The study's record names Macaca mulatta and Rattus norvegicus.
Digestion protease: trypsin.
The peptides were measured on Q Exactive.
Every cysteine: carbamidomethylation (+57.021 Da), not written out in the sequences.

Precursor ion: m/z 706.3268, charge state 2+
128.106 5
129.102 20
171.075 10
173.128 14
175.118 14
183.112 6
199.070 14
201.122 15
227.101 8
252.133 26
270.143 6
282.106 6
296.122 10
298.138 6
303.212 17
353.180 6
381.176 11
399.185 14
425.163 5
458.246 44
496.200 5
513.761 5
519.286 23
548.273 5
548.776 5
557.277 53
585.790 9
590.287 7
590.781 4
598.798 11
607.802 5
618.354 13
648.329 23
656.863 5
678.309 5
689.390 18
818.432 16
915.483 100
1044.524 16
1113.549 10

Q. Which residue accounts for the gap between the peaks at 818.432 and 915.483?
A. The residue matching the gap of 97.051 is proline (P), residue mass 97.053.

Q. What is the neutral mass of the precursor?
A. 1410.639 Da [(m/z − 1.00728) × 2].

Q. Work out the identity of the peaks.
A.
915.483 → y8
557.277 → y10-98^2
458.246 → y8^2
519.286 → y4
689.390 → y6
303.212 → y2
818.432 → y7
1044.524 → y9
201.122 → b2
175.118 → y1
399.185 → b4-98
173.128 → a2
618.354 → y5
1113.549 → y10-98
227.101 → internal EP
298.138 → internal PEA
183.112 → b2-18
270.143 → b3-98
607.802 → y11-98^2
513.761 → y9-18^2

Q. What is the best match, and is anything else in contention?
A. VTS[Phospho]EPEAVSEKR (prob. 99%)

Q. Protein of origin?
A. Microtubule-associated protein 2 (Map2, P15146, Rattus norvegicus), residues 520 to 531.

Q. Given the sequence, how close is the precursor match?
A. The deviation from the calculated m/z of 706.3269 is -0.1 ppm.

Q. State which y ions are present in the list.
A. y1, y2, y4, y5, y6, y7, y8 and y9.